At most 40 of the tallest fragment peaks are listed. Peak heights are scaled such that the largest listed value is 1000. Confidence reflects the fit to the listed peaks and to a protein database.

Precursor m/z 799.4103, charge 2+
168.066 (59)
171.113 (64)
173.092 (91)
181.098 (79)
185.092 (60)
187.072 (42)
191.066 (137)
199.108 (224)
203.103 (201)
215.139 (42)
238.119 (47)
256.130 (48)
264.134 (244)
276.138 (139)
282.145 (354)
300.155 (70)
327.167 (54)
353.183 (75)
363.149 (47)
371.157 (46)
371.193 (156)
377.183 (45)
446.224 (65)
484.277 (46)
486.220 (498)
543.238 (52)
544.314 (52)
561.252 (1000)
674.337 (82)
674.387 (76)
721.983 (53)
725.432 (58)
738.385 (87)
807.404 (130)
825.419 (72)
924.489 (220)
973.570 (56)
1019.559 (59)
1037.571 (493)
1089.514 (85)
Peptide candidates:
  M(+15.99)KTVYVSVLPTTADG (very strong, 99%)
Precursor mass error: -0.5 ppm | Matched intensity: 82% | Source protein: Isoleucine--tRNA ligase, cytoplasmic (Iars1, Q8BU30) | Residues: 1248-1262 | Protein's organism: Mus musculus | Residues whose order the peaks leave open: M1-K2, V4-V6, P10-T11, T12-A13, D14-G15
Identified fragments: {"561.25": "y6", "486.22": "internal-PTTAD", "1037.57": "b9", "282.15": "internal-PTT-H2O", "199.11": "internal-PT", "924.49": "b8", "203.10": "internal-TT", "371.19": "internal-PTTA", "276.14": "b2", "191.07": "y2", "807.40": "b7-H2O", "173.09": "internal-TA", "738.39": "b6", "674.34": "y7", "181.10": "internal-PT-H2O", "674.39": "b6-CH4SO", "825.42": "b7", "300.16": "internal-PTT", "171.11": "internal-PT-CO", "185.09": "internal-TT-H2O", "1019.56": "b9-H2O", "973.57": "b9-CH4SO", "543.24": "y6-H2O", "363.15": "y4", "377.18": "b3", "187.07": "internal-AD"}

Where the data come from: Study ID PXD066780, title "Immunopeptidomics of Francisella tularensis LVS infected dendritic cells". MHC-II (I-Ab) complexes were immunoprecipitated with Y-3P antibody, acid-eluted and cleaned by SCX and C18 solid-phase extraction. Bacterial pellets were lysed in SDC and digested with Lys-C/trypsin. Nano-LC C18 reversed phase with positive-mode HCD DDA on a Q Exactive. A protease was not used on the sample before the peptides were measured. The instrument was Q Exactive.